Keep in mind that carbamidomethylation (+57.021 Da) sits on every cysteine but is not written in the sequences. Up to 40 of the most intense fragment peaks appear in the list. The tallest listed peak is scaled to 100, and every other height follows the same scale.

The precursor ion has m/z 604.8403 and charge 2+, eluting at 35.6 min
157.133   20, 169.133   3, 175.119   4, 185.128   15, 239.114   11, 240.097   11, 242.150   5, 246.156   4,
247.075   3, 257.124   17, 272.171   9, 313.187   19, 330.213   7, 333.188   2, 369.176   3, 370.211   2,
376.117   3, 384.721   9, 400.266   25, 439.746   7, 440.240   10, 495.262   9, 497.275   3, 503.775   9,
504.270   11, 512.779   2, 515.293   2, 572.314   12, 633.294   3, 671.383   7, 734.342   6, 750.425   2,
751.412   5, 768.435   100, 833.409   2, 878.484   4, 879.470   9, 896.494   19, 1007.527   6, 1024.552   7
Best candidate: ALQQPVGDKPR - 0.99
PTMs: none
Formula: C52H89N17O16
Matched intensity: 84%
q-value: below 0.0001
Species: Ruegeria pomeroyi
Measured neutral mass: 1207.666 Da
Residues the ladder does not order: A1-L2
Annotated peaks:
157.133   20 a2, 169.133   3 ?, 175.119   4 y1, 185.128   15 b2, 239.114   11 ?, 240.097   11 ?, 242.150   5 internal-LQ, 246.156   4 ?,
247.075   3 ?, 257.124   17 internal-QQ, 272.171   9 y2, 313.187   19 b3, 330.213   7 ?, 333.188   2 ?, 369.176   3 internal-PVGD, 370.211   2 internal-LQQ,
376.117   3 ?, 384.721   9 y7²⁺, 400.266   25 y3, 439.746   7 y8-H2O²⁺, 440.240   10 y8-NH3²⁺, 495.262   9 ?, 497.275   3 internal-PVGDK, 503.775   9 y9-H2O²⁺,
504.270   11 y9-NH3²⁺, 512.779   2 y9²⁺, 515.293   2 y4, 572.314   12 y5, 633.294   3 ?, 671.383   7 y6, 734.342   6 ?, 750.425   2 y7-H2O,
751.412   5 y7-NH3, 768.435   100 y7, 833.409   2 ?, 878.484   4 y8-H2O, 879.470   9 y8-NH3, 896.494   19 y8, 1007.527   6 y9-NH3, 1024.552   7 y9
Probably mixed in: MDEVTGQDGTR (2+, m/z 604.76): b2 247.08, y3 333.19, b3 376.12, y6 633.29, y7 734.34, y8 833.41

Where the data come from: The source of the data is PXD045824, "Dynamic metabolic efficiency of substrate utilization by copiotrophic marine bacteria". Species in the dataset: Alteromonas macleodii and Ruegeria pomeroyi DSS-3. Conditions of this sample: strain: DSS-3; material: cells; medium: glucose + acetate. The protease used was trypsin. Spectra were acquired on Orbitrap Fusion.